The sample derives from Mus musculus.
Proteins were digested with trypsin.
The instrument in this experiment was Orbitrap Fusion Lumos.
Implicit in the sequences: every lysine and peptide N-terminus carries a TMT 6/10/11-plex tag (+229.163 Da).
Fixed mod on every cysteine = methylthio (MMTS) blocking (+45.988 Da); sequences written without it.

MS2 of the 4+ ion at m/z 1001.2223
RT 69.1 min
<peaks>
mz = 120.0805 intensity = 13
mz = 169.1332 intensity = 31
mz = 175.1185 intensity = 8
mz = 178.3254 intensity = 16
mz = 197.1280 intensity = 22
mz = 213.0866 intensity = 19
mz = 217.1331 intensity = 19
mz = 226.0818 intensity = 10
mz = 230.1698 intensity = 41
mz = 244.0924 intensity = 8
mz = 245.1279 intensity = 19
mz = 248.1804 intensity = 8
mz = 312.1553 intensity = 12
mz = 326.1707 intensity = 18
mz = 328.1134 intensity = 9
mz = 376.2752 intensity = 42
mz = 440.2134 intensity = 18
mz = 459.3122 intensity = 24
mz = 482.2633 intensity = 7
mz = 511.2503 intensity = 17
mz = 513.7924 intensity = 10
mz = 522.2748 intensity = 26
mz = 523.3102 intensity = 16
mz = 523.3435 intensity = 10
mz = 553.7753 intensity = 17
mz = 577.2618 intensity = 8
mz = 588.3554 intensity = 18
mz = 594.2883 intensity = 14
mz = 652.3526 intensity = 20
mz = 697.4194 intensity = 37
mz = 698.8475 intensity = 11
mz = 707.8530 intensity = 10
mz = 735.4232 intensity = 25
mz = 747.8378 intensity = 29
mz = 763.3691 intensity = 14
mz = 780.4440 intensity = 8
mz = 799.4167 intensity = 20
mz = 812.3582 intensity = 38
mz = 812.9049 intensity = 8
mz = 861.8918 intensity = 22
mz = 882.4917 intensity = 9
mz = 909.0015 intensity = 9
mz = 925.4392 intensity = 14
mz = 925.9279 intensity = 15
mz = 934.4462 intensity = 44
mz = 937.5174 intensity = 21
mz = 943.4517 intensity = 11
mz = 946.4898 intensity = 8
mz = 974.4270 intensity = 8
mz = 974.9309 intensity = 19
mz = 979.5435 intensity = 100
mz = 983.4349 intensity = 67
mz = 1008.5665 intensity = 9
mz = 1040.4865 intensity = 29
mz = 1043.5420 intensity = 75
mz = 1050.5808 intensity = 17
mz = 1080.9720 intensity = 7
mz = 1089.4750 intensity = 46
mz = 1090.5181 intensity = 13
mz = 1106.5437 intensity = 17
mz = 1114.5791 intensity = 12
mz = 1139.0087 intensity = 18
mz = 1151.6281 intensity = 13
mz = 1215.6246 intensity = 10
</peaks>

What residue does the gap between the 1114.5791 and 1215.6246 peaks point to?
It works out to 101.0455, which fits threonine (T) (residue mass 101.0477).

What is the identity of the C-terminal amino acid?
K (lysine).

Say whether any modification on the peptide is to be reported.
Yes. Reportable: phosphorylation on S4 and oxidation on M30.

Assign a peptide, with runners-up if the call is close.
LERS(+79.97)PVDESGDEVQDPDVPVENATAPFFEM(+15.99)K
Confidence: 95%

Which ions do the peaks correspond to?
| m/z | ion |
|---|---|
| 376.2752 | y1 |
| 523.3102 | y2 |
| 652.3526 | y3 |
| 799.4167 | y4 |
| 946.4898 | y5 |
| 1043.5420 | y6 |
| 522.2748 | y6²⁺ |
| 1114.5791 | y7 |
| 1215.6246 | y8 |
| 1106.5437 | b7 |
| 553.7753 | b7²⁺ |
| 747.8378 | b11²⁺ |
| 812.3582 | b12²⁺ |
| 861.8918 | b13²⁺ |
| 925.9279 | b14²⁺ |
| 983.4349 | b15²⁺ |
| 1089.4750 | b17²⁺ |
| 1139.0087 | b18²⁺ |
| 459.3122 | y2-CH4SO |
| 588.3554 | y3-CH4SO |
| 735.4232 | y4-CH4SO |
| 882.4917 | y5-CH4SO |
| 979.5435 | y6-CH4SO |
| 1050.5808 | y7-CH4SO |
| 1151.6281 | y8-CH4SO |
| 697.4194 | b4-H3PO4 |
| 1008.5665 | b7-H3PO4 |
| 698.8475 | b11-H3PO4²⁺ |
| 763.3691 | b12-H3PO4²⁺ |
| 812.9049 | b13-H3PO4²⁺ |
| 934.4462 | b15-H3PO4²⁺ |
| 974.4270 | b15-H2O²⁺ |
| 1040.4865 | b17-H3PO4²⁺ |
| 169.1332 | internal PV-CO |
| 197.1280 | internal PV |
| 213.0866 | internal DP |
| 217.1331 | internal PF-CO |
| 244.0924 | internal QD |
| 245.1279 | internal PF |
| 312.1553 | internal PVD |
| 326.1707 | internal PVE |
| 328.1134 | internal DPD |
| 440.2134 | internal VQDP |
| 511.2503 | internal PVENA |
| 120.0805 | immonium F |
| 230.1698 | tag ion |
| 974.9309 | b15-H2O²⁺ 13C |

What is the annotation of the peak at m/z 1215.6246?
m/z 1215.6246 is assigned as y8, that is, the last 8 residues (TAPFFEMK), charge 1+.

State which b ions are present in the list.
b7, b11, b12, b13, b14, b15, b17 and b18.

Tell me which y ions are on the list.
y1, y2, y3, y4, y5, y6, y7 and y8.